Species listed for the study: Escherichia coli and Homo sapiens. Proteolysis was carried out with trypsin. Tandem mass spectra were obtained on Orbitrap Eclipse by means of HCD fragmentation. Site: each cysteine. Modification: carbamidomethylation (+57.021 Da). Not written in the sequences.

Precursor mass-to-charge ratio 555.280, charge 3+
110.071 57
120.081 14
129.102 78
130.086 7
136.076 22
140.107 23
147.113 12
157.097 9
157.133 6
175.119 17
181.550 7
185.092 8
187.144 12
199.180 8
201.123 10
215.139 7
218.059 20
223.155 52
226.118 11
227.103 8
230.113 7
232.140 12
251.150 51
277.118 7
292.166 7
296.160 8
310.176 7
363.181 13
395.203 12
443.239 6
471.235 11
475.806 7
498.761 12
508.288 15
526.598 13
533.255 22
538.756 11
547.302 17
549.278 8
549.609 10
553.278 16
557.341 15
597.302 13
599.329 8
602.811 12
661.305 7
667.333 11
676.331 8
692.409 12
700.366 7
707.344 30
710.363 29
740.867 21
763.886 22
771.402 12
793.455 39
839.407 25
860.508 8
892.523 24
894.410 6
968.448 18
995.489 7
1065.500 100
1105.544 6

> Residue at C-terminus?
The residue is arginine (R).

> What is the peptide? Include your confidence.
HLGYKPEEYK(+56.03)MGR (confidence 90%)

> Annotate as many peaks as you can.
110.071: Imm-H | 136.076: Imm-Y | 175.119: y1 | 223.155: a2 | 227.103: internal PE | 232.140: y2 | 251.150: b2 | 292.166: internal YK | 363.181: y3 | 443.239: a4 | 471.235: b4 | 533.255: y8 2+ | 547.302: y4 | 549.278: parent-H2O 3+ | 549.609: parent-NH3 3+ | 597.302: y9 2+ | 599.329: b5 | 707.344: y11 2+ | 710.363: y5 | 763.886: y12 2+ | 839.407: y6 | 968.448: y7 | 1065.500: y8